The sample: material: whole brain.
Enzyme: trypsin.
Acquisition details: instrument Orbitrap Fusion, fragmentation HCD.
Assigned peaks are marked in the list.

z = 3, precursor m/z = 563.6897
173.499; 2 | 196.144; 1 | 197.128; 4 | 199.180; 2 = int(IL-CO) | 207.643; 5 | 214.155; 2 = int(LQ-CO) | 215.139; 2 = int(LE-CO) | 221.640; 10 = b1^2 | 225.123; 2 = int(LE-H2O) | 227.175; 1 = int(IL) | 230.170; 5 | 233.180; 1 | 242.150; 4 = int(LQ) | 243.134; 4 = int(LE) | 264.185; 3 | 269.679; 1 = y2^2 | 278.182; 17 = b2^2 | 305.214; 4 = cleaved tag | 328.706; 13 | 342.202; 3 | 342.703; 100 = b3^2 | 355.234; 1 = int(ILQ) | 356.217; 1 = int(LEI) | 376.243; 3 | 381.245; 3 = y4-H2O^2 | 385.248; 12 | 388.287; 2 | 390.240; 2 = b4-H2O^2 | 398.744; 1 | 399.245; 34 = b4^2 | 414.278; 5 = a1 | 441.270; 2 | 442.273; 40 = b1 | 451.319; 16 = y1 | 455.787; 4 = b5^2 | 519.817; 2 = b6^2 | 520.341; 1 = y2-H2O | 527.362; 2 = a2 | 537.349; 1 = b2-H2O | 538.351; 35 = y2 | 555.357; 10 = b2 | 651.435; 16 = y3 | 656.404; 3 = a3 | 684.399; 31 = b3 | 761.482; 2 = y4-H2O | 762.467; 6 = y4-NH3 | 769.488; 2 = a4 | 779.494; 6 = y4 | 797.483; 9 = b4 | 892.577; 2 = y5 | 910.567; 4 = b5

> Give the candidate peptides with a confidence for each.
[+304.2071]-HLEILQLSK[+304.2071]
Confidence in the match: confident

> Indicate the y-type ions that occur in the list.
y1, y2, y3, y4 and y5.